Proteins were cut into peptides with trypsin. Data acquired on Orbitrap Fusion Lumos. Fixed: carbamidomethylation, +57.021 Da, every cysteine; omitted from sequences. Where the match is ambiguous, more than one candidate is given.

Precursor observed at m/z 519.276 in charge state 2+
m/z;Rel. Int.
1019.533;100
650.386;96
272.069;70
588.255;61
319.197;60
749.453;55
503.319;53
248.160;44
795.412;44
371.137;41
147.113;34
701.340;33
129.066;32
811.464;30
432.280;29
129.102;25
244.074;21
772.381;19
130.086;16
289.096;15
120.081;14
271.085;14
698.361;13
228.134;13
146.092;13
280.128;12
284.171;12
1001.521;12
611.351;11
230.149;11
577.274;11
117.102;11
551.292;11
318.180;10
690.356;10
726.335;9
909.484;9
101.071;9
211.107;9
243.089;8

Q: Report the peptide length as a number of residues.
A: A total of 9 residues.

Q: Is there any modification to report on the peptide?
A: Nope.

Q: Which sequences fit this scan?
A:
- QCVFAIATK [0.99]

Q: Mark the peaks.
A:
y6: 650.386
b2-NH3: 272.069
b5-H2O: 588.255
y3: 319.197
y7: 749.453
y5: 503.319
y2: 248.160
b3-NH3: 371.137
y1: 147.113
b6-H2O: 701.340
y4: 432.280
y1-H2O: 129.102
b7-H2O: 772.381
y1-NH3: 130.086
b2: 289.096
imm. F: 120.081
b2-H2O: 271.085
y2-H2O: 230.149
internal VFA: 318.180
y8: 909.484
a1: 101.071

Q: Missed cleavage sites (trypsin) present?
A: No missed sites.